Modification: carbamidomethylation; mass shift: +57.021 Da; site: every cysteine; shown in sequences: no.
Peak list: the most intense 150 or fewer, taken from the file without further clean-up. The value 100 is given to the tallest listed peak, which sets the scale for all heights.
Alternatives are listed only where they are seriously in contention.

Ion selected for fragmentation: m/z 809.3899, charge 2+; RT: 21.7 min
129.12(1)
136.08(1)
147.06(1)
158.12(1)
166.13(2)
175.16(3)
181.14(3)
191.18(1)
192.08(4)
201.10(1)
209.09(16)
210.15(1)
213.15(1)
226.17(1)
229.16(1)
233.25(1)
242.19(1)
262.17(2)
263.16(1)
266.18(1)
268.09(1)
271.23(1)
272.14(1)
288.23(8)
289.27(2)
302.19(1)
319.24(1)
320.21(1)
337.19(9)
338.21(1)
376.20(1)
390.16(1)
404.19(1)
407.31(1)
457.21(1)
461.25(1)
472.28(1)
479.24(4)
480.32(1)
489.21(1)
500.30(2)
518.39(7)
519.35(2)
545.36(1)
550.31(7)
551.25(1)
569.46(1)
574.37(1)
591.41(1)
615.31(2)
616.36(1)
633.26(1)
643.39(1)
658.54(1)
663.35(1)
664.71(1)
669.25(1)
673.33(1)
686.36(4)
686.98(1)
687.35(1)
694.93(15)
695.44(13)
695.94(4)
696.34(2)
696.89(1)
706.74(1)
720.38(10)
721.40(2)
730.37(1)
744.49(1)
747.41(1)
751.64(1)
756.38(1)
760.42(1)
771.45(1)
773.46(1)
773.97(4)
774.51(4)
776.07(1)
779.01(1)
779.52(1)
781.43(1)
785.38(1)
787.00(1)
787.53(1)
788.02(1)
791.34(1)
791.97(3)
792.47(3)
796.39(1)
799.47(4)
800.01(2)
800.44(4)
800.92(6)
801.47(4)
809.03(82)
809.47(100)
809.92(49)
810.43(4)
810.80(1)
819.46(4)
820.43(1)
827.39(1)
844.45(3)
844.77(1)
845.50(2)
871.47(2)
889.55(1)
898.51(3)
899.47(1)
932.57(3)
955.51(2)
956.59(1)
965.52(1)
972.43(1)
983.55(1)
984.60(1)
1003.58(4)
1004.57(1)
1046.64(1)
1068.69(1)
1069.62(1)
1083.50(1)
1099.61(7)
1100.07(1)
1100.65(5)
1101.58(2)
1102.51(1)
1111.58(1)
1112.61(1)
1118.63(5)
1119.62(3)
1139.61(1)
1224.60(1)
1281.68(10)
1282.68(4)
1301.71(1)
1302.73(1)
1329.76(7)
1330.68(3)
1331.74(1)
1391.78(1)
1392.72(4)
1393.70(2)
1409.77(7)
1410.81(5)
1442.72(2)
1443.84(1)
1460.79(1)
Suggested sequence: AHQYDALVGIAGCDK
How sure: high
Also possible: none
Mods: only the fixed ones | Error: +2.2 ppm | Matched intensity: 28% | Cleavages seen: 13 of 14 | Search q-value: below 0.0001 | Source protein: Dihydroxy-acid dehydratase (ilvD, A9A271) | Residues: 110-124 | Taxon: Nitrosopumilus maritimus | Order taken from the database: G12-C13
Identified fragments: {"147.06": "y(1)", "262.17": "y(2)", "479.24": "y(4)", "550.31": "y(5)", "663.35": "y(6)", "720.38": "y(7)", "819.46": "y(8)", "932.57": "y(9)", "1003.58": "y(10)", "1118.63": "y(11)", "1281.68": "y(12)", "1409.77": "y(13)", "773.97": "y(14)++", "209.09": "b(2)", "337.19": "b(3)", "500.30": "b(4)", "615.31": "b(5)", "686.36": "b(6)", "799.47": "b(7)", "898.51": "b(8)", "955.51": "b(9)", "1068.69": "b(10)", "1139.61": "b(11)", "129.12": "y(1)-H2O", "404.19": "y(3)-H2O", "461.25": "y(4)-H2O", "1391.78": "y(13)-H2O", "1392.72": "y(13)-NH3", "191.18": "b(2)-H2O", "192.08": "b(2)-NH3", "319.24": "b(3)-H2O", "669.25": "b(6)-NH3", "781.43": "b(7)-H2O", "181.14": "a(2)", "472.28": "a(4)", "771.45": "a(7)", "800.44": "precursor-H2O++", "136.08": "imm(Y)", "480.32": "y(4) iso1", "551.25": "y(5) iso1", "616.36": "b(5) iso1", "721.40": "y(7) iso1", "820.43": "y(8) iso1", "899.47": "b(8) iso1", "956.59": "b(9) iso1", "1004.57": "y(10) iso1", "1069.62": "b(10) iso1", "1119.62": "y(11) iso1", "1282.68": "y(12) iso1", "1393.70": "y(13)-NH3 iso1", "1410.81": "y(13) iso1"}

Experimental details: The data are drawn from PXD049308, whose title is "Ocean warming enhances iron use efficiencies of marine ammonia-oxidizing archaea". Sample source (organism): Nitrosopumilus maritimus SCM1. The enzyme used for digestion was trypsin. The measurements were made on Orbitrap Fusion. Fragments were measured at unit resolution, so match them within 0.5 m/z.